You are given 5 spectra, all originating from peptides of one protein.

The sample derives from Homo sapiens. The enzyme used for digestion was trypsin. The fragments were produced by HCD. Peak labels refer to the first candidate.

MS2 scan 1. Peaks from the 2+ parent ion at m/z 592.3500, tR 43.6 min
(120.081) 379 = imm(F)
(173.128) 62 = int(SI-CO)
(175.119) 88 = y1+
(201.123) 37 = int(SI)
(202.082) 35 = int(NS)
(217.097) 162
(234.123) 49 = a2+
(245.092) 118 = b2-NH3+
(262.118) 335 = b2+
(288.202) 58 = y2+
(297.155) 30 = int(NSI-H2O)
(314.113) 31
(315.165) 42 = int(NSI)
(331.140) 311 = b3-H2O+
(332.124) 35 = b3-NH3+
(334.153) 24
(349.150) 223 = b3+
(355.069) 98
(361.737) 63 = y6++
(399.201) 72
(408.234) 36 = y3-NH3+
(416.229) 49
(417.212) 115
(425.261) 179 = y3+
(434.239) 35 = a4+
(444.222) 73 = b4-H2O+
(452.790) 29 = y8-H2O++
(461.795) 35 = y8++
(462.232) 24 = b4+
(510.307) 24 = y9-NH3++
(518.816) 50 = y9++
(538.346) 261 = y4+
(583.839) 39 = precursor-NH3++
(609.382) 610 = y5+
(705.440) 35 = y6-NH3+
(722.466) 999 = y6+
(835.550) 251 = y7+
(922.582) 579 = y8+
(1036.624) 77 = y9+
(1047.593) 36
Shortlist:
* FNSILALHLR - high, 99%

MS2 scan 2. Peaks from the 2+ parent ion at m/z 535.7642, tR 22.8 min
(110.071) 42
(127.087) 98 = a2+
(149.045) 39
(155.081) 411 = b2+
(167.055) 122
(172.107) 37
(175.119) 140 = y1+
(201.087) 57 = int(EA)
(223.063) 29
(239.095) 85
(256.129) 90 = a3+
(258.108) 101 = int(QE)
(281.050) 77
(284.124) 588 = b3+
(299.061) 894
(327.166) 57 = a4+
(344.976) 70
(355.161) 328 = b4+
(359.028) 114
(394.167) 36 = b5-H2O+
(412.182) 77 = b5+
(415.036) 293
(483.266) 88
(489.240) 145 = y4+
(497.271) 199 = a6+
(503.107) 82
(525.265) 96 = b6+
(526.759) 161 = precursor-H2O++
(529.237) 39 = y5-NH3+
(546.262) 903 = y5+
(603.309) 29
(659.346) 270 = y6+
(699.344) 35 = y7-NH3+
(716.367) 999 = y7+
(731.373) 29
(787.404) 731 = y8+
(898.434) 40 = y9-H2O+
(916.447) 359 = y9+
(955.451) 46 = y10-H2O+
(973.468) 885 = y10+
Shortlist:
* PGEAGLGGQER - high, 99%

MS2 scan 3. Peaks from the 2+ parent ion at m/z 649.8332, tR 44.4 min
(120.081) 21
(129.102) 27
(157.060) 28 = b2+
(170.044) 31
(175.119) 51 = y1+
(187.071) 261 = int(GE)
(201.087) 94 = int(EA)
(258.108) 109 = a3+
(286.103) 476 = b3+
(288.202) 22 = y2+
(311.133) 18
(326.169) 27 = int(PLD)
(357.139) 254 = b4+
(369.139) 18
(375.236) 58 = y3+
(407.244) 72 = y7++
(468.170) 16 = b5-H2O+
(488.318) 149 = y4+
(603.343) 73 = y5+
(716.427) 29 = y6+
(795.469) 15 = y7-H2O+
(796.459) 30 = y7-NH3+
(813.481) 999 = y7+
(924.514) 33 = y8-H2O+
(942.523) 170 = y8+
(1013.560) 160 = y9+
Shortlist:
* [Acetyl]-GGEAEPLDLSLR - high, 99%

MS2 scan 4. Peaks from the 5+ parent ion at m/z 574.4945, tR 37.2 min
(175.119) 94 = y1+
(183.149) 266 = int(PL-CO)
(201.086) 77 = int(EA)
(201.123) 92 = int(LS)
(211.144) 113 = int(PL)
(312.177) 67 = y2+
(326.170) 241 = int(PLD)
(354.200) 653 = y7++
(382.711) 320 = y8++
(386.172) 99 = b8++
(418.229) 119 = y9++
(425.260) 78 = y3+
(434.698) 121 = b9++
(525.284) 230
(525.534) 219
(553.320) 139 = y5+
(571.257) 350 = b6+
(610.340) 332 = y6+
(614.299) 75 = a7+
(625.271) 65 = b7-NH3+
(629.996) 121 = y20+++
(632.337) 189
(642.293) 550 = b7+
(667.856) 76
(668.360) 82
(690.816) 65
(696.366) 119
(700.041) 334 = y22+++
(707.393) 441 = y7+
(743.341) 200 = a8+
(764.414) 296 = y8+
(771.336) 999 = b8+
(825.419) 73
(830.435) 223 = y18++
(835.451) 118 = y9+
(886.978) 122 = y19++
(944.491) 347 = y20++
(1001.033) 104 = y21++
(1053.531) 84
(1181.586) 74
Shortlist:
* NGRGGEAEPLDLSLRAGPGGEAGPGGALHR - high, 99%

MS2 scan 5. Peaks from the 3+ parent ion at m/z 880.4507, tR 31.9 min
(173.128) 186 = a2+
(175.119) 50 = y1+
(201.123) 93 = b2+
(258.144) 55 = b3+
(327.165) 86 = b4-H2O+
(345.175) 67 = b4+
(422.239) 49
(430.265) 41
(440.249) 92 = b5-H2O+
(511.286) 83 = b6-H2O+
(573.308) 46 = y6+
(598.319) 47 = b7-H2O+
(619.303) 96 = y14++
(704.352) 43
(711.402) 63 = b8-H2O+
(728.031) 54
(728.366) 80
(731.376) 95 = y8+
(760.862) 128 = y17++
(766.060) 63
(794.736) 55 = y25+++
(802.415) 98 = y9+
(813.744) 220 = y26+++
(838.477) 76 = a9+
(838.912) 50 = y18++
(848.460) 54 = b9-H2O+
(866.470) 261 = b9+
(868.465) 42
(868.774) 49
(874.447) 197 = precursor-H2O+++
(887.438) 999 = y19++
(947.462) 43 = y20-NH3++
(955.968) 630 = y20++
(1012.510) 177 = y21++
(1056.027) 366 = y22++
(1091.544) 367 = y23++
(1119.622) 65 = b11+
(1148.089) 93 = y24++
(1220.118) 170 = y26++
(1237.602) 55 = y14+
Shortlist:
* SLGSLASLHPRPGEGPGHSASAAGAQAR - high, 99%

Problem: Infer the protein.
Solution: Zinc finger protein 219 (ZNF219, Q9P2Y4).

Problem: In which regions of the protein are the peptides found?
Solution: FNSILALHLR (68-77), SLGSLASLHPRPGEGPGHSASAAGAQAR (445-472), NGRGGEAEPLDLSLRAGPGGEAGPGGALHR (618-647), GGEAEPLDLSLR (621-632), PGEAGLGGQER (712-722).

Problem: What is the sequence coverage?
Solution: 79 of 722 residues, which is 11%.